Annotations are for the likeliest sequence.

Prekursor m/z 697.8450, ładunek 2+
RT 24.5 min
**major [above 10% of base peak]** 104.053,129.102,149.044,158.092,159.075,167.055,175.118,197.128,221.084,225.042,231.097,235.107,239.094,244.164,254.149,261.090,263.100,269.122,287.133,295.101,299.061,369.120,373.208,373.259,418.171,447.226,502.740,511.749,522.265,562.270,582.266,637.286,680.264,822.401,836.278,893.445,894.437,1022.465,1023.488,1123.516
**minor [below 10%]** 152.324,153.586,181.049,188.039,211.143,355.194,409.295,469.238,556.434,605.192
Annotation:
mz,ion
175.12,y1
522.27,y4
637.29,y5
822.40,y7
893.45,y8
447.23,y8^2+
511.75,y9^2+
562.27,y10^2+
159.08,b2
373.21,b4
158.09,y1-NH3
502.74,y9-H2O^2+
254.15,b3-H2O
355.19,b4-H2O
244.16,a3
Peptide call: GTLTEAGKDSPYR, probability 99%
Calculated monoisotopic mass: 1393.6838 Da | Mass error: -6.0 ppm | Intensity explained: 37% | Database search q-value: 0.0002 | From protein: Glutamine--tRNA ligase (glnS, A0A0K2GIC4) | Protein positions: 138-150 | Protein's organism: Nitrospira moscoviensis

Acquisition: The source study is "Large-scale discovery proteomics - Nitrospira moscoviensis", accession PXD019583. The analysed material came from Nitrospira moscoviensis. Conditions of this sample: run type: fraction series; strain: M-1; genome: NZ_CP011801.1; material: cells; medium: NOB mineral salts medium with nitrite; setting: membrane bioreactor, steady state; extract: soluble protein fraction, high pH reversed-phase fractionated; fraction: high pH fraction 2. Protein cleavage by trypsin. Acquired on Q Exactive.